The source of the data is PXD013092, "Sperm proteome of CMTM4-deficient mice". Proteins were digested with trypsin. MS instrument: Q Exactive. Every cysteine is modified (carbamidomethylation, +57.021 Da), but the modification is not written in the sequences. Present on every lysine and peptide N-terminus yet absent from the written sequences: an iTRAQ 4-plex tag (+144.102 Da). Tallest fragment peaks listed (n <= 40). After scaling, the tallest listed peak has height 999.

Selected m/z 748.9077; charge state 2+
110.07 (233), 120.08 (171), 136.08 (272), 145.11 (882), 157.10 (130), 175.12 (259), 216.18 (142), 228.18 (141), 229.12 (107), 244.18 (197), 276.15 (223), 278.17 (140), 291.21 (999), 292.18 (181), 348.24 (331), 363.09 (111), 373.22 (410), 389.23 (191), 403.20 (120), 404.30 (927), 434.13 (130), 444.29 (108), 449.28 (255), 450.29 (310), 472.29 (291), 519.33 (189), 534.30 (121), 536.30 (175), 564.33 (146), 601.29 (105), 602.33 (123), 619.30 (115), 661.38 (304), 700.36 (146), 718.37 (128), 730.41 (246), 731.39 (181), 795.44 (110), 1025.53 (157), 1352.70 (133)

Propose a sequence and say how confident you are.
VEVTEFEDIK
Match probability: 99%

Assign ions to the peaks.
y1 at 291.21, y2 at 404.30, y3 at 519.33, y5 at 795.44, y7 at 1025.53, b1 at 244.18, b2 at 373.22, b3 at 472.29, a1 at 216.18, a3 at 444.29, imm. F at 120.08, whole tag at 145.11

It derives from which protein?
Protein SET (Set, Q9EQU5), residues 122 to 131 (not unique: other genes encoding it, 1).

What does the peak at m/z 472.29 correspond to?
That's b3 at m/z 472.29, in other words the first 3 residues (VEV), charge 1+.

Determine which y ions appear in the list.
y1, y2, y3, y5 and y7.